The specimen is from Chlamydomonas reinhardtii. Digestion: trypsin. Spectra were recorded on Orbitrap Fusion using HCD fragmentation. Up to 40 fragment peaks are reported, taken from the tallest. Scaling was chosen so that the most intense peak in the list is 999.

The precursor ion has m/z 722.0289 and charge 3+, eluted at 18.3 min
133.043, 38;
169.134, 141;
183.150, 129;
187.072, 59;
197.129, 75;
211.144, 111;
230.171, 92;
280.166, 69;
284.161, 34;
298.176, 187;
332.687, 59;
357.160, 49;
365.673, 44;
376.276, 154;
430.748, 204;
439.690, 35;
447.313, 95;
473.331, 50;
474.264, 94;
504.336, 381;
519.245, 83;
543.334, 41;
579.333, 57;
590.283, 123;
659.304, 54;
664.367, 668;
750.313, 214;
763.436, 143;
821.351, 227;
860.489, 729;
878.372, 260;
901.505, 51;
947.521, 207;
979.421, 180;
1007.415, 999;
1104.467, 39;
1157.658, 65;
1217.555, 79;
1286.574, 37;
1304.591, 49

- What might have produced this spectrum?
  (tmt)-C(cam)EAC(cam)AGEPLSPVC(cam)GAK(tmt)
Est. probability: 0.99
Other contenders: none in contention

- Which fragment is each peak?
  133.04 [immonium C(cam)], 169.13 [internal PV-CO], 183.15 [internal PL-CO], 187.07 [internal GE], 197.13 [internal PV], 211.14 [internal PL], 230.17 [cleaved tag], 280.17 [internal PLS-H2O], 284.16 [internal SPV], 298.18 [internal PLS], 332.69 [y4^2], 357.16 [internal PVC(cam)], 376.28 [y1], 430.75 [y6^2], 447.31 [y2], 474.26 [y7^2], 504.34 [y3], 519.25 [b2], 579.33 [y9^2], 590.28 [b3], 664.37 [y4], 750.31 [b4], 763.44 [y5], 821.35 [b5], 860.49 [y6], 878.37 [b6], 947.52 [y7], 979.42 [a7], 1007.42 [b7], 1104.47 [b8], 1157.66 [y9], 1217.56 [b9], 1286.57 [b10-H2O], 1304.59 [b10]

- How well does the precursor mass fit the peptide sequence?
  Theoretical m/z = 722.0249, thus error = +5.6 ppm.

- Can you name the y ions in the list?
  y1, y2, y3, y4, y5, y6, y7 and y9.

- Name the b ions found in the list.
  b2, b3, b4, b5, b6, b7, b8, b9 and b10.